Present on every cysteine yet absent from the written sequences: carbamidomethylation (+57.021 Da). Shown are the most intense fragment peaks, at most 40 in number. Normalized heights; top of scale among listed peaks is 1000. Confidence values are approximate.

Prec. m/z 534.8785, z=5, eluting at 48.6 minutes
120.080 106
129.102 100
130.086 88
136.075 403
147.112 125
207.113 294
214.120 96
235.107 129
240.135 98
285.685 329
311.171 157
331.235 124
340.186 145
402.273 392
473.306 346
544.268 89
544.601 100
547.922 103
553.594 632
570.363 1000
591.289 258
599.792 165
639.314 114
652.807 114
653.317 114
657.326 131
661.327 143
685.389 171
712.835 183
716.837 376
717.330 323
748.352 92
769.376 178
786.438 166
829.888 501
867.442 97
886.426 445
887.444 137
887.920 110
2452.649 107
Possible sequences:
1) YASVHVHTNASHQPELLTDPAAALK | 99%
Modified residues: none
Cleavages seen: 13 of 24
Organism: Rattus norvegicus
Measured neutral mass: 2669.356 Da
Stretches of unproven order: Y1-A2, S3-V6, H7-H12, P14-E15, A23-L24
Peak assignments: y1 +K (147.11), y3 +AL (331.24), y4 +A (402.27), y5 +A (473.31), y6 +P (570.36), y6 2+ (285.69), y7 +D (685.39), y8 +T (786.44), b2 +YA (235.11), b6 (657.33), b12 2+ (652.81), b13 2+ +Q (716.84), b15 2+ +PE (829.89), b15 3+ (553.59), b16 2+ +L (886.43), b16 3+ (591.29), y1-H2O (129.10), y1-NH3 (130.09), b6-H2O (639.31), a2 (207.11), AAA internal (214.12), PAA internal (240.14), PAAA internal (311.17), PEL internal (340.19), immonium Y (136.08)

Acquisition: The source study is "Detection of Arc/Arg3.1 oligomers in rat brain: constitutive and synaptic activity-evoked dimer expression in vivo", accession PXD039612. Derived from Rattus norvegicus. Proteins were subjected to digestion with trypsin. Mass spectrometer Orbitrap Exploris 480, fragmentation HCD.